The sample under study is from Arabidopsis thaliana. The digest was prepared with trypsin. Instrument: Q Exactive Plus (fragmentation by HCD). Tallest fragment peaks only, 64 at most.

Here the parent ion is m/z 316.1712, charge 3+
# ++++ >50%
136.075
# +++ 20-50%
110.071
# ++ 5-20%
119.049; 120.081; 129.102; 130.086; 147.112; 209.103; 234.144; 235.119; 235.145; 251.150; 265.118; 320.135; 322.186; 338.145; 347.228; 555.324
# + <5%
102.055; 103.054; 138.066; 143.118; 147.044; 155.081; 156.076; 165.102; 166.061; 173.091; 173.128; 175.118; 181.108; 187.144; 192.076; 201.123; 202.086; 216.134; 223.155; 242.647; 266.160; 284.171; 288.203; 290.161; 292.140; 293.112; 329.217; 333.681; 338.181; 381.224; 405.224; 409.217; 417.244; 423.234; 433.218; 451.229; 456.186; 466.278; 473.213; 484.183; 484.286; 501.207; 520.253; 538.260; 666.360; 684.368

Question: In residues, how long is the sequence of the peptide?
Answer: The peptide has 8 residues.

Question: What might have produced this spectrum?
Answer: VYEAHLSK - confident, 99%

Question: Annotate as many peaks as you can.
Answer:
- y1, 147.112
- y2, 234.144
- y3, 347.228
- y4, 484.286
- y4²⁺, 242.647
- y5, 555.324
- y6, 684.368
- y1-H2O, 129.102
- y1-NH3, 130.086
- y2-H2O, 216.134
- y3-H2O, 329.217
- y4-H2O, 466.278
- y6-H2O, 666.360
- y6-H2O²⁺, 333.681
- a2, 235.145
- int(LS-CO), 173.128
- int(AH-CO), 181.108
- int(LS), 201.123
- int(AH), 209.103
- int(HL-CO), 223.155
- int(HL), 251.150
- int(YE-CO), 265.118
- int(YE), 293.112
- int(EAH-H2O), 320.135
- int(AHL), 322.186
- int(EAH), 338.145
- int(HLS), 338.181
- int(AHLS), 409.217
- int(EAHL), 451.229
- int(YEAH), 501.207
- Imm-E, 102.055
- Imm-H, 110.071
- Imm-Y, 136.075

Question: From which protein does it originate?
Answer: Glutathione S-transferase F9 (GSTF9, O80852), residues 145 to 152.

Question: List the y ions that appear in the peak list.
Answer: y1, y2, y3, y4, y5 and y6.

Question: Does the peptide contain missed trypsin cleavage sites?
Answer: Zero missed sites.

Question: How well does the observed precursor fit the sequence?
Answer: Error -0.2 ppm vs. calculated m/z 316.1713.